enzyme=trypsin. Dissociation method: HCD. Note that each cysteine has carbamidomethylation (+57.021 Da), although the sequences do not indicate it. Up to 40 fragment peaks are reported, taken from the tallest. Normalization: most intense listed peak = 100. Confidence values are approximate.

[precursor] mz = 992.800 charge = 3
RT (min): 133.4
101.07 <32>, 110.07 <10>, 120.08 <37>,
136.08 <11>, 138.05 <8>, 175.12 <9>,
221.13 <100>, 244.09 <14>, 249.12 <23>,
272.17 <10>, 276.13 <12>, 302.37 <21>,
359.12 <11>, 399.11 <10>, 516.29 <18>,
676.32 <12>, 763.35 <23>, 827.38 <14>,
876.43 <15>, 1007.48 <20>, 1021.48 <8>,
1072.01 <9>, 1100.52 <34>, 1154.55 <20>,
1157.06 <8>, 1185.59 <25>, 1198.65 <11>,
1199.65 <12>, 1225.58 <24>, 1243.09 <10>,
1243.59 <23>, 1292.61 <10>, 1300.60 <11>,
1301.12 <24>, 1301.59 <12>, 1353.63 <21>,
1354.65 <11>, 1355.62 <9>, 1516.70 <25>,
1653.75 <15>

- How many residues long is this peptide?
  Residue count: 25.

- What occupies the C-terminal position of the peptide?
  That is arginine (R).

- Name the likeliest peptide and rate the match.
  TFQDDGLGTFQLHYQAFMLSCPFPR [almost certain]

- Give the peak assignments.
  101.07 is immonium Q, 110.07 is immonium H, 120.08 is immonium F, 136.08 is immonium Y, 175.12 is y1, 221.13 is a2, 244.09 is internal QD, 249.12 is b2, 272.17 is y2, 276.13 is internal FQ, 359.12 is internal QDD, 516.29 is y4, 676.32 is y5, 763.35 is y6, 827.38 is y13²⁺, 876.43 is y7, 1007.48 is y8, 1021.48 is y16²⁺, 1072.01 is y17²⁺, 1100.52 is y18²⁺, 1154.55 is y9, 1157.06 is y19²⁺, 1185.59 is y20²⁺, 1225.58 is y10, 1243.09 is y21²⁺, 1243.59 is y21²⁺ M+1, 1300.60 is y22²⁺, 1301.12 is y22²⁺ M+1, 1353.63 is y11, 1354.65 is y11 M+1, 1355.62 is y23-H2O²⁺, 1516.70 is y12, 1653.75 is y13